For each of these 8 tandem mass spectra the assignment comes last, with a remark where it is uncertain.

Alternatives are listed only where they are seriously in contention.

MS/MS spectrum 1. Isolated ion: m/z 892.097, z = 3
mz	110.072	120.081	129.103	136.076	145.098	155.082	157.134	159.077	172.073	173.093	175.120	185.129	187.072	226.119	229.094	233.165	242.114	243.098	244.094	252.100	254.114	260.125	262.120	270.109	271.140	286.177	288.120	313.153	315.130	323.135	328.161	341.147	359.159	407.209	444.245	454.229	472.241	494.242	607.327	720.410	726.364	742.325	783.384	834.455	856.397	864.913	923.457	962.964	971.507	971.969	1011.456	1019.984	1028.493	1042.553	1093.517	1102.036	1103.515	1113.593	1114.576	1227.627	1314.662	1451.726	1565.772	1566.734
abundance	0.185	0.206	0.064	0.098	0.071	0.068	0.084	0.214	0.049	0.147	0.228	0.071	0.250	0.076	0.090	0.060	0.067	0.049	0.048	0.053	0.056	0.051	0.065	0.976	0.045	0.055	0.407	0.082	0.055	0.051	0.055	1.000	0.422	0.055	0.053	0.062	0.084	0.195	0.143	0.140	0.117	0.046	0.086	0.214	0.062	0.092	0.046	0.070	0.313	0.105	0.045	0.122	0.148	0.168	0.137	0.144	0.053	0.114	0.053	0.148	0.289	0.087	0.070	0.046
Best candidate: DATAIFNGGVYNHSNAAHNLLSTMR (firm)
PTMs: none
Matched intensity: 88%
Peaks accounted for: 110.072 (imm. H), 120.081 (imm. F), 136.076 (imm. Y), 145.098 (int AT-CO), 155.082 (int AT-H2O), 157.134 (int AI-CO), 159.077 (a2), 172.073 (int NG), 173.093 (int AT), 175.120 (y1), 185.129 (int AI), 187.072 (b2), 229.094 (int NGG), 260.125 (a3), 262.120 (int FN), 270.109 (b3-H2O), 286.177 (int TAI), 288.120 (b3), 328.161 (int NGGV), 341.147 (b4-H2O), 359.159 (b4), 407.209 (y3), 444.245 (a5), 454.229 (b5-H2O), 472.241 (b5), 494.242 (y4), 607.327 (y5), 720.410 (y6), 726.364 (y13^2), 783.384 (y14^2), 834.455 (y7), 856.397 (y15-NH3^2), 864.913 (y15^2), 962.964 (y18-NH3^2), 971.507 (y8), 1019.984 (y19-NH3^2), 1028.493 (y19^2), 1042.553 (y9), 1093.517 (y20-NH3^2), 1102.036 (y20^2), 1113.593 (y10), 1227.627 (y11), 1314.662 (y12), 1451.726 (y13), 1565.772 (y14)

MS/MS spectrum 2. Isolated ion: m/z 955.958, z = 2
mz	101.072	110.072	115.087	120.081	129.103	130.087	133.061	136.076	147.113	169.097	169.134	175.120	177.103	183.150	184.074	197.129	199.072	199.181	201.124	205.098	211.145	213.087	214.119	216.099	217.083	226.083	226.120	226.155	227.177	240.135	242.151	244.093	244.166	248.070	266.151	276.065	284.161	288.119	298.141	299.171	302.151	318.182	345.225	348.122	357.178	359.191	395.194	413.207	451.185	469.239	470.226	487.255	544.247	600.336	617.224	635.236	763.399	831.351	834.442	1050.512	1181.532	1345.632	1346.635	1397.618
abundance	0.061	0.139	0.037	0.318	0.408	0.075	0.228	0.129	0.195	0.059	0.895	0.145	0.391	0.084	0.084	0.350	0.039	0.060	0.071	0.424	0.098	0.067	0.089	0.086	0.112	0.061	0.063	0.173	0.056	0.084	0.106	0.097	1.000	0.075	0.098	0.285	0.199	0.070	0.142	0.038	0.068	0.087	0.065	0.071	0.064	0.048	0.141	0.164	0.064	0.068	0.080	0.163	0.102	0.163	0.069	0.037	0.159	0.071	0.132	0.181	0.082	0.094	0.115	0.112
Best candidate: GFLPVSEMSEAYIQDPK (firm)
PTMs: none
Matched intensity: 54%
Peaks accounted for: 101.072 (imm. Q), 120.081 (imm. F), 129.103 (y1-H2O), 130.087 (y1-NH3), 136.076 (imm. Y), 147.113 (y1), 177.103 (a2), 205.098 (b2), 226.155 (y2-H2O), 244.166 (y2), 266.151 (int PVS-H2O), 284.161 (int PVS), 288.119 (int SEA), 318.182 (b3), 348.122 (int SEM), 357.178 (int IQD), 359.191 (y3), 413.207 (int PVSE), 451.185 (int SEAY), 469.239 (y4-H2O), 470.226 (y4-NH3), 487.255 (y4), 544.247 (int PVSEM), 600.336 (y5), 763.399 (y6), 834.442 (y7), 1050.512 (y9), 1397.618 (y12)

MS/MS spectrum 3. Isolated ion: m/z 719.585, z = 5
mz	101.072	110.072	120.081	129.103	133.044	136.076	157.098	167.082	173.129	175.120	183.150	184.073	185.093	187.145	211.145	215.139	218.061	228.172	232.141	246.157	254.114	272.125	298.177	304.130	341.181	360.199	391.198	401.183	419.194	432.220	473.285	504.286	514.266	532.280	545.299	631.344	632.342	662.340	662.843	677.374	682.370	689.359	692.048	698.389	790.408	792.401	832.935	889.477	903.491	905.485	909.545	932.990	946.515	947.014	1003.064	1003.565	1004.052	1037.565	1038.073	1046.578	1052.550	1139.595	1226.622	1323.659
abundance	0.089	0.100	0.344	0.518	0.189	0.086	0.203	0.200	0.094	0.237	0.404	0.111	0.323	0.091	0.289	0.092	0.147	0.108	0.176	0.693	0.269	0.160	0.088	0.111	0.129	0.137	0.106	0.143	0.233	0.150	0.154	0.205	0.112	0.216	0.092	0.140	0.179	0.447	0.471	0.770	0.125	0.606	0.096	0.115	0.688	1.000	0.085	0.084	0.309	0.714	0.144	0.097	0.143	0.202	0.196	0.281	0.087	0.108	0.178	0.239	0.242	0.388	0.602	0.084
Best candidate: KVPDKLIDPSSVSHIFQISPSVGC[Carbamidomethyl]VITGSIADAR (good)
PTMs: carbamidomethylation on C24
Matched intensity: 41%
Peaks accounted for: 101.072 (imm. Q), 110.072 (imm. H), 120.081 (imm. F), 133.044 (imm. C(cam)), 175.120 (y1), 211.145 (b2-NH3), 228.172 (b2), 246.157 (y2), 254.114 (int PSS-H2O), 272.125 (int PSS), 298.177 (int ISP), 341.181 (int PDK), 432.220 (y4), 545.299 (y5), 631.344 (b17^3), 632.342 (y6), 689.359 (y7), 790.408 (y8), 903.491 (y9), 909.545 (b8), 946.515 (b17^2), 947.014 (b17^2 M+1), 1003.064 (b18^2), 1003.565 (b18^2 M+1), 1037.565 (b19-H2O^2), 1038.073 (b19-NH3^2), 1046.578 (b19^2)

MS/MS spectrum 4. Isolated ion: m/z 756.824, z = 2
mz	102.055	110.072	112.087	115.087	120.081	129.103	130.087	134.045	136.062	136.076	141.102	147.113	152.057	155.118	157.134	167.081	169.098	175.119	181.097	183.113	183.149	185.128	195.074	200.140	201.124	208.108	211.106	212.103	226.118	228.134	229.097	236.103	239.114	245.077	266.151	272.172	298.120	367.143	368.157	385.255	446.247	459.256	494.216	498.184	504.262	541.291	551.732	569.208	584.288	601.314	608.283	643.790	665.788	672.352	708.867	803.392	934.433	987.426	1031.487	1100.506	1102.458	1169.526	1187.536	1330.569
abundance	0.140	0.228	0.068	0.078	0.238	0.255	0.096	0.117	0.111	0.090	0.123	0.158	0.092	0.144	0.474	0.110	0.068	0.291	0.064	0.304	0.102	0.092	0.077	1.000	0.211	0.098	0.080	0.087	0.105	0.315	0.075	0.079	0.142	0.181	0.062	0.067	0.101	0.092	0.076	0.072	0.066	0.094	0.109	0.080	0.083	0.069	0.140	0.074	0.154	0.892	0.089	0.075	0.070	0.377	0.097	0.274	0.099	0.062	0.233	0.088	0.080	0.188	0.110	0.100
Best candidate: NISS[Phospho]PMMAPPMTR (good); NIS[Phospho]SPMMAPPMTR (speculative)
PTMs: phosphorylation on S4
Matched intensity: 41%
Peaks accounted for (best match): 112.087 (imm. R-NH3), 175.119 (y1), 200.140 (a2), 211.106 (b2-NH3), 228.134 (b2), 266.151 (int APP), 504.262 (y4), 584.288 (y5-NH3), 601.314 (y5), 672.352 (y6), 803.392 (y7), 934.433 (y8), 1031.487 (y9), 1100.506 (y10-H3PO4), 1187.536 (y11-H3PO4)

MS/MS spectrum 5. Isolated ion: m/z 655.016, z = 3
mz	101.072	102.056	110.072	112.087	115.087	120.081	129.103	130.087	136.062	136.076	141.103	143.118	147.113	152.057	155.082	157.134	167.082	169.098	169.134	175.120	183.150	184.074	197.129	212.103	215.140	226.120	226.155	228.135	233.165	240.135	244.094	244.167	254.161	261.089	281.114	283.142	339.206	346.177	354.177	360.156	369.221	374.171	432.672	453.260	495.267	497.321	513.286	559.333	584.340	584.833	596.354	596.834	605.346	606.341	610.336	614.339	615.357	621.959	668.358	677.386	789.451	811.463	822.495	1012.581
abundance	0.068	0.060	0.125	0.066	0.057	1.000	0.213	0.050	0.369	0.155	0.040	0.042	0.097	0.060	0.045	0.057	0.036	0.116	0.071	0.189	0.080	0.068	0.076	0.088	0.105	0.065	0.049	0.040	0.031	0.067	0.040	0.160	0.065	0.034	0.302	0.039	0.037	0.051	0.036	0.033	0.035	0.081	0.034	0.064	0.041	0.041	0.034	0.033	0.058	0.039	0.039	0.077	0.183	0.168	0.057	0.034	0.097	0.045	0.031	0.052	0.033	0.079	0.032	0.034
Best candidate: ENIRPLTSTAVIRTS[Phospho]PK (tentative); ENIRPLTST[Phospho]AVIRTSPK (speculative); ENIRPLTS[Phospho]TAVIRTSPK (speculative); ENIRPLTSTAVIRT[Phospho]SPK (speculative)
Peaks accounted for (best match): 102.056 (a1), 112.087 (imm. R-NH3), 129.103 (y1-H2O), 130.087 (y1-NH3), 147.113 (y1), 226.155 (y2-H2O), 244.094 (b2), 244.167 (y2), 495.267 (b4-H2O), 513.286 (b4), 610.336 (b5), 668.358 (y12-H2O^2), 811.463 (b15-H3PO4^2)

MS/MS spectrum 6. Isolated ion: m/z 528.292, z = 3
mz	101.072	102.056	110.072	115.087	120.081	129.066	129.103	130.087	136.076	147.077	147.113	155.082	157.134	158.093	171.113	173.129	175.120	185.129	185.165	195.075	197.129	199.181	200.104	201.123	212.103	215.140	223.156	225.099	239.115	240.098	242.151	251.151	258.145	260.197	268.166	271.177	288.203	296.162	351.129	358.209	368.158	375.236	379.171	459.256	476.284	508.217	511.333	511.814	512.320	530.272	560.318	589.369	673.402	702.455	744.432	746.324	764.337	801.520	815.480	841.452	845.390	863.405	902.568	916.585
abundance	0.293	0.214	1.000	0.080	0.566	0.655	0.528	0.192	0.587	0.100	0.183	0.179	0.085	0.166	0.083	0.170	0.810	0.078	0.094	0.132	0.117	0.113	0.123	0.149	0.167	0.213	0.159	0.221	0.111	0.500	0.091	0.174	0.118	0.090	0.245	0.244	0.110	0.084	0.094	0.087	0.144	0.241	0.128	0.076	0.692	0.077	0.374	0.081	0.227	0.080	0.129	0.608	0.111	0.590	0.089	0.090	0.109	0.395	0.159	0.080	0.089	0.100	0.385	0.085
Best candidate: EQQASHTVLLTSLR (firm)
PTMs: none
Matched intensity: 54%
Peaks accounted for: 101.072 (imm. Q), 102.056 (a1), 110.072 (imm. H), 158.093 (y1-NH3), 173.129 (int TV-CO), 175.120 (y1), 197.129 (int LT-H2O), 200.104 (int QA), 201.123 (int TV), 215.140 (int LT), 225.099 (int SH), 239.115 (int HT), 240.098 (b2-H2O), 271.177 (y2-NH3), 288.203 (y2), 358.209 (y3-NH3), 368.158 (b3-H2O), 375.236 (y3), 459.256 (y4-NH3), 476.284 (y4), 589.369 (y5), 702.455 (y6), 764.337 (b7-H2O), 801.520 (y7), 863.405 (b8-H2O), 902.568 (y8)

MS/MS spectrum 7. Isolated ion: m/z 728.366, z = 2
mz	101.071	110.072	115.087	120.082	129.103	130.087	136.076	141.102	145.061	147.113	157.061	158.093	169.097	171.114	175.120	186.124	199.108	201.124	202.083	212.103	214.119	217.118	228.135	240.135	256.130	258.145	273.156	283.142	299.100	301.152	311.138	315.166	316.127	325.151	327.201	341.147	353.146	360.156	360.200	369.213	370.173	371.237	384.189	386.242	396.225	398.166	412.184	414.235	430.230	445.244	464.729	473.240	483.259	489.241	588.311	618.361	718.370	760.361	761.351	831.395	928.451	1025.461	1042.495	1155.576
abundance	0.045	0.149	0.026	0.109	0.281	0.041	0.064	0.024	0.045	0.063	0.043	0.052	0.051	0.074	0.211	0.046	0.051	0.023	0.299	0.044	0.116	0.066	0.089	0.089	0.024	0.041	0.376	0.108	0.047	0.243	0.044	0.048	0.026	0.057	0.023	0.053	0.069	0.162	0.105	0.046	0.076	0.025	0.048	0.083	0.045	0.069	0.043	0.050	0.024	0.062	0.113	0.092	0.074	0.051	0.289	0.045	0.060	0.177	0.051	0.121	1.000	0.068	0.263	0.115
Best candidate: SGGVLNPAGDVEQGR (firm)
PTMs: none
Matched intensity: 64%
Peaks accounted for: 101.071 (imm. Q), 141.102 (int PA-CO), 145.061 (b2), 158.093 (y1-NH3), 169.097 (int PA), 175.120 (y1), 202.083 (b3), 212.103 (int NP), 214.119 (int GGV), 228.135 (int LN), 273.156 (a4), 283.142 (b4-H2O), 301.152 (b4), 327.201 (int VLN), 341.147 (int PAGD), 360.200 (y3), 386.242 (a5), 396.225 (b5-H2O), 414.235 (b5), 464.729 (y9^2), 489.241 (y4), 588.311 (y5), 760.361 (y7), 831.395 (y8), 928.451 (y9), 1025.461 (y10-NH3), 1042.495 (y10), 1155.576 (y11)

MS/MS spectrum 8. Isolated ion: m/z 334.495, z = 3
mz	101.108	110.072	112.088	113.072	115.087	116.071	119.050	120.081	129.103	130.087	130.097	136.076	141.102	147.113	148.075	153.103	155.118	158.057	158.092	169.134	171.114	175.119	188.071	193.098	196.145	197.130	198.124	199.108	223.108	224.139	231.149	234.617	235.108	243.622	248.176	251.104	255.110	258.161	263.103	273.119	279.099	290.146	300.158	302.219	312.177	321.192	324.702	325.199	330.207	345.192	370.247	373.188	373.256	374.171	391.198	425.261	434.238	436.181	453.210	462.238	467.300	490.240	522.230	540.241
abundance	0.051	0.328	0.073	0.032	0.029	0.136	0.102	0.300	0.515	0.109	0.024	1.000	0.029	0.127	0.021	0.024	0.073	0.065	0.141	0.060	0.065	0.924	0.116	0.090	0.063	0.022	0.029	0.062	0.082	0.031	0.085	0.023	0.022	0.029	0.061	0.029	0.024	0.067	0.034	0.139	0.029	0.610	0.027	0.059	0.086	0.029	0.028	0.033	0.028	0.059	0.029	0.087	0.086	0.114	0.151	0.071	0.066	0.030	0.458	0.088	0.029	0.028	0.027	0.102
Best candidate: KFDASYDR (firm)
PTMs: none
Matched intensity: 62%
Peaks accounted for: 101.108 (a1), 112.088 (imm. R-NH3), 120.081 (imm. F), 136.076 (imm. Y), 158.092 (y1-NH3), 175.119 (y1), 223.108 (b4-NH3^2), 235.108 (int FD-CO), 248.176 (a2), 251.104 (int SY), 258.161 (b2-H2O), 263.103 (int FD), 273.119 (y2-NH3), 279.099 (int YD), 290.146 (y2), 373.188 (b3-H2O), 374.171 (b3-NH3), 391.198 (b3), 434.238 (a4), 436.181 (y3-NH3), 453.210 (y3), 462.238 (b4), 522.230 (y4-H2O), 540.241 (y4)

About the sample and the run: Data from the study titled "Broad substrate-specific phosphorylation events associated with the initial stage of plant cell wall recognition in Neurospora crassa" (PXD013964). The sample was prepared from Neurospora crassa. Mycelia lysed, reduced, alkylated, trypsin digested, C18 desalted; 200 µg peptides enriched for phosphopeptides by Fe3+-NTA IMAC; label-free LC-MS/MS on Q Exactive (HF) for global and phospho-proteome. For digestion, trypsin was used.